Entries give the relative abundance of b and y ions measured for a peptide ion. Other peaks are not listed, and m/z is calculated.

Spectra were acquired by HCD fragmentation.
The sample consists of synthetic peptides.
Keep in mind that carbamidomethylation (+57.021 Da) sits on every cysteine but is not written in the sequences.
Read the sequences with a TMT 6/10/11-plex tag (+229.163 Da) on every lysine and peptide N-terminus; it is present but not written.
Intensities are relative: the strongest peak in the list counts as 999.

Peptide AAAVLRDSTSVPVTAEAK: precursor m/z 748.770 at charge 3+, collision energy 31
(301.207, 37) (b1)
(372.244, 19) (b2)
(376.276, 92) (y1)
(406.271, 37) (b6(2+))
(443.282, 19) (b3)
(447.313, 166) (y2)
(463.785, 111) (b7(2+))
(472.784, 166) (y7(2+))
(542.350, 37) (b4)
(576.355, 111) (y3)
(601.341, 111) (b10(2+))
(647.393, 111) (y4)
(650.875, 314) (b11(2+))
(699.401, 74) (b12(2+))
(748.440, 999) (y5)
(748.935, 240) (b13(2+))
(799.459, 74) (b14(2+))
(834.978, 55) (b15(2+))
(847.509, 37) (y6)
(899.499, 92) (b16(2+))
(935.018, 37) (b17(2+))
(937.033, 19) (y16(2+))
(944.561, 259) (y7)
(972.552, 55) (y17(2+))
(1300.742, 111) (b11)
(1318.742, 19) (y11)

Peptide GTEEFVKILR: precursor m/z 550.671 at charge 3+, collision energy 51
(175.119, 918) (y1)
(287.192, 163) (b1)
(288.203, 143) (y2)
(388.239, 265) (b2)
(401.287, 102) (y3)
(517.282, 591) (b3)
(567.366, 20) (y7(2+))
(625.363, 41) (b7(2+))
(646.325, 999) (b4)
(758.545, 20) (y4)
(793.393, 469) (b5)
(857.613, 20) (y5)
(892.461, 163) (b6)
(1004.682, 20) (y6)

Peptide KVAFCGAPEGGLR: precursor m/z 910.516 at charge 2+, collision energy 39
(175.119, 789) (y1)
(288.203, 50) (y2)
(402.246, 999) (y4)
(561.331, 480) (b6(2+))
(587.428, 849) (b1)
(596.849, 180) (b7(2+))
(628.341, 350) (y6)
(686.497, 300) (b2)
(699.378, 140) (y7)
(709.897, 30) (b9(2+))
(738.408, 50) (b10(2+))
(756.400, 230) (y8)
(757.534, 300) (b3)
(904.602, 190) (b4)
(916.431, 130) (y9)
(1063.499, 170) (y10)
(1064.633, 110) (b5)
(1121.654, 250) (b6)
(1134.536, 260) (y11)
(1192.691, 190) (b7)
(1233.604, 290) (y12)
(1418.787, 60) (b9)